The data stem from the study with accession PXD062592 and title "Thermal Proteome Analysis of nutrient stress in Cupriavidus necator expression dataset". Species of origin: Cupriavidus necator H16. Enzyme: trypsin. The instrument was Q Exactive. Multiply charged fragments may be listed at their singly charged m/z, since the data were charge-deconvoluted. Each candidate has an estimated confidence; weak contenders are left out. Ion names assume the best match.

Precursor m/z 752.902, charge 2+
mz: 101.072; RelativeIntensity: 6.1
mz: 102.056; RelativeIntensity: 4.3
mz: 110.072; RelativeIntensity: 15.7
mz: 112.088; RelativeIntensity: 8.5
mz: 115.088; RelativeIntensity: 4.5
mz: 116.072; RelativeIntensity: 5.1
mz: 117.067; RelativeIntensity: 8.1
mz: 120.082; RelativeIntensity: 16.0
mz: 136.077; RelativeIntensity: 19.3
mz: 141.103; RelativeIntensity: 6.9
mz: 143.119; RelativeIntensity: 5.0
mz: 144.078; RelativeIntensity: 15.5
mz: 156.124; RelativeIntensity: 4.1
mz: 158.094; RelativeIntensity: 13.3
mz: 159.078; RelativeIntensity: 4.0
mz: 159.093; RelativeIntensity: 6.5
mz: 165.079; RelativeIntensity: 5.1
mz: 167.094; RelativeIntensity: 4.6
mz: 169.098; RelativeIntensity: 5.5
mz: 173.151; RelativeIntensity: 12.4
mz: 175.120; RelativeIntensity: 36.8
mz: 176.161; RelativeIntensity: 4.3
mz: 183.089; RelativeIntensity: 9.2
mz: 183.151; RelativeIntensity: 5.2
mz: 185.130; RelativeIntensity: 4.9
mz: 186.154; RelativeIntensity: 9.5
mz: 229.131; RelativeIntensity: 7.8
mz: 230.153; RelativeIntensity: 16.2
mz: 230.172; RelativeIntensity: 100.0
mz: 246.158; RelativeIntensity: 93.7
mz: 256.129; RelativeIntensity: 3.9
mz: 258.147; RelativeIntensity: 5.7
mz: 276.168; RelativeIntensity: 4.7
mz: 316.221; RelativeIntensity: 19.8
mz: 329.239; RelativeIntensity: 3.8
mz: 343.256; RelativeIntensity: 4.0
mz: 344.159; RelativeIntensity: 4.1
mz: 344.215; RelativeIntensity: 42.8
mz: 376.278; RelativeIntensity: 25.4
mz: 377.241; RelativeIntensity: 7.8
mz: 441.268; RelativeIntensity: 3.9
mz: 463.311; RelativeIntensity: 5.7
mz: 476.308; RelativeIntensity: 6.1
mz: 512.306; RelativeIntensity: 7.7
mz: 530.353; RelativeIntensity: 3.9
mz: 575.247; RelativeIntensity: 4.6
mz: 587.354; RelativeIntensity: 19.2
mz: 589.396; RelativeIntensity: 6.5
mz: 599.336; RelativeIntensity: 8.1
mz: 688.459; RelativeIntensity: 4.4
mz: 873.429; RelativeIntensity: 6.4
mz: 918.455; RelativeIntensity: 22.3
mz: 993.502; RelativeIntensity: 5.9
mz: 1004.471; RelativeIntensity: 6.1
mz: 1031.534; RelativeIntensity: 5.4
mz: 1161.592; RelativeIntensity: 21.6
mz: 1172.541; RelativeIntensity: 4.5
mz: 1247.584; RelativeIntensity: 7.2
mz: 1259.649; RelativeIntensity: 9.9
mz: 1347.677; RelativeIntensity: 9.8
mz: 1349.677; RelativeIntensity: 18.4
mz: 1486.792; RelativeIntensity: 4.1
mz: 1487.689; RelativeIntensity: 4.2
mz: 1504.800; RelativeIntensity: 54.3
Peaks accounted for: 112.088 imm R-NH3, 120.082 imm F, 141.103 int(PA-CO), 158.094 y1-NH3, 159.078 int(AS), 169.098 int(PA), 175.120 y1, 229.131 y2-NH3, 230.172 cleaved tag, 246.158 y2, 256.129 int(PAS), 316.221 a1, 344.159 y3-NH3, 344.215 b1, 441.268 b2, 512.306 b3, 575.247 int(PASFGD), 587.354 y5, 599.336 b4, 918.455 b7, 993.502 y9, 1031.534 b8, 1161.592 y11, 1259.649 b10, 1504.800 p
Matches:
1) [+229.1629]-NPASFGDLIDAR (0.99)
Modified residues: a TMT 6/10/11-plex tag on the N-terminus | Elemental formula: C63[13C]4H106N17[15N]O21 | Intensity explained: 63% | Cleavages seen: 8 of 11 | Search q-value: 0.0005 | Taxon: Cupriavidus necator | Neutral mass: 1503.789 Da